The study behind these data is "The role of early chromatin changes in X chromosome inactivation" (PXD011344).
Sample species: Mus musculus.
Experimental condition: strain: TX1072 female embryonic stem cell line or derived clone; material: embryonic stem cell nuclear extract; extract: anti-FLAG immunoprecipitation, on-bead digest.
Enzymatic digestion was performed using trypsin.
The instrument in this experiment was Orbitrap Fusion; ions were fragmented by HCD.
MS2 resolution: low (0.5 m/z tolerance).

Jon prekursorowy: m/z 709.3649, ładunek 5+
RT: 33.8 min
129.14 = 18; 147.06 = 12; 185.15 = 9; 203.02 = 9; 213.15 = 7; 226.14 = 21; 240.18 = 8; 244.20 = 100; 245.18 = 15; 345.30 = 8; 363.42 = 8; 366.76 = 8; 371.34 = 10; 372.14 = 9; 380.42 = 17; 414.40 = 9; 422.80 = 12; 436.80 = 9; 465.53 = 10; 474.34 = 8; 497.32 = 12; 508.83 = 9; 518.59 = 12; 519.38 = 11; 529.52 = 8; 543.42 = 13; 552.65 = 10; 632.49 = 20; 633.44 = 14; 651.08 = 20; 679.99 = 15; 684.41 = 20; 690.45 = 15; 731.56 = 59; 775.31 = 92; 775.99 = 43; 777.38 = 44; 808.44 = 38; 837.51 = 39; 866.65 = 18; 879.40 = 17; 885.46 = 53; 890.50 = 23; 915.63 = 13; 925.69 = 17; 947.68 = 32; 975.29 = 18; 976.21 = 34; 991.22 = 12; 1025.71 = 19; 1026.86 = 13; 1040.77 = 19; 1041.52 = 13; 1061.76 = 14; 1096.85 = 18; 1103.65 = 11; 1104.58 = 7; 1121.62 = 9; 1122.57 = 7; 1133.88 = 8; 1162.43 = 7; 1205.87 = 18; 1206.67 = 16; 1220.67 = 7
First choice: FRSQNGSLGSSVMAAVGPPRSEGPHHITSTPGVPK, 99%
Modifications: none; Molecular formula: C152H244N48O48S; Precursor error: +0.9 ppm; Explained intensity: 58%; Protein: Signal-induced proliferation-associated 1-like protein 1 (Sipa1l1, Q8C0T5); Position in protein: 39-73; Species: Mus musculus; Neutral mass: 3541.788 Da; Order not shown by the fragments: F1-G6, G17-T30, P31-V33
Fragment matches:
* 129.14 = y(1)-18
* 147.06 = y(1)
* 226.14 = y(2)-18
* 244.20 = y(2)
* 363.42 = a(3)
* 474.34 = b(9)^2
* 497.32 = y(5)
* 684.41 = y(20)^3
* 690.45 = b(6)
* 731.56 = y(22)^3
* 775.31 = y(23)^3
* 777.38 = b(7)
* 808.44 = y(24)^3
* 837.51 = y(25)^3
* 885.46 = y(27)^3
* 890.50 = b(8)
* 947.68 = y(18)^2 or b(9)
* 976.21 = y(19)^2
* 1025.71 = y(20)^2
* 1096.85 = y(22)^2
* 1103.65 = b(11)-18
* 1121.62 = b(11)
* 1122.57 = b(11)+i
* 1162.43 = y(23)^2
* 1220.67 = b(12)